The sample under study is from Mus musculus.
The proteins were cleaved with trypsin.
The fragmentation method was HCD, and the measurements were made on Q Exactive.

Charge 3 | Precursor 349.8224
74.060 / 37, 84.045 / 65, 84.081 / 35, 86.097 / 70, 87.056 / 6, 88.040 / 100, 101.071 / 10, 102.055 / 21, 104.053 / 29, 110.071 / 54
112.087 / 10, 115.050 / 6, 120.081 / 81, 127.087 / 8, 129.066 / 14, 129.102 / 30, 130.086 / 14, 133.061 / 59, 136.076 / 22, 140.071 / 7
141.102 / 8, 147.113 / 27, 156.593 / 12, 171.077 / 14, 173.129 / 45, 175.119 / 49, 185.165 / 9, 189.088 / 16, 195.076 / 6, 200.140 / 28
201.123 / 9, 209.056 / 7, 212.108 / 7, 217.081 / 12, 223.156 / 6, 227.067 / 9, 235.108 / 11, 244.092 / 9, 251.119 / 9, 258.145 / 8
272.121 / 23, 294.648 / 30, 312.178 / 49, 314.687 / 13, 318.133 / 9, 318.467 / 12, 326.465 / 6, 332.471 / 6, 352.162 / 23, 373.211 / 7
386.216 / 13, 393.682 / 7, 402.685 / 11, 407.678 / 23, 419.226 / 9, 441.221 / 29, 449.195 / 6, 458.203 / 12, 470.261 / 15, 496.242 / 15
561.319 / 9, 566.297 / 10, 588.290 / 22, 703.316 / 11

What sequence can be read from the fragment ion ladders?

Precursor neutral mass is 1046.445 Da (m/z 349.8224, charge state 3+).

From the C-terminus, the y series, with water plus one proton (19.018) as its origin:
y1 175.119: +156.101 = R
y2 312.178: +137.059 = H
y3 441.221: +129.043 = E
y4 588.290: +147.069 = F
y5 703.316: +115.026 = D
From: last y ion; to: whole peptide (MH+); difference: 344.14 = a stretch that the mass alone does not identify

The steps fix [gap 344.14]DFEHR, where a mass stands for residues that they leave open.

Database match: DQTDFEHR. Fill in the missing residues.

344.14 Da is DQT, whose residues add up to 344.133.
Whole peptide: calculated 1046.442 Da, measured 1046.445.

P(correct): 99%
Annotated peaks:
- immonium T, 74.06
- immonium E-H2O, 84.05
- a1+, 88.04
- immonium Q, 101.07
- immonium E, 102.06
- immonium H, 110.07
- immonium R-NH3, 112.09
- immonium F, 120.08
- y2++, 156.59
- y1+, 175.12
- y3-H2O++, 212.11
- b2-NH3+, 227.07
- b2+, 244.09
- y4++, 294.65
- y2+, 312.18
- y5++, 352.16
- y6-H2O++, 393.68
- y6++, 402.69
- y3+, 441.22
- y7-NH3++, 458.20
- y4+, 588.29
- y5+, 703.32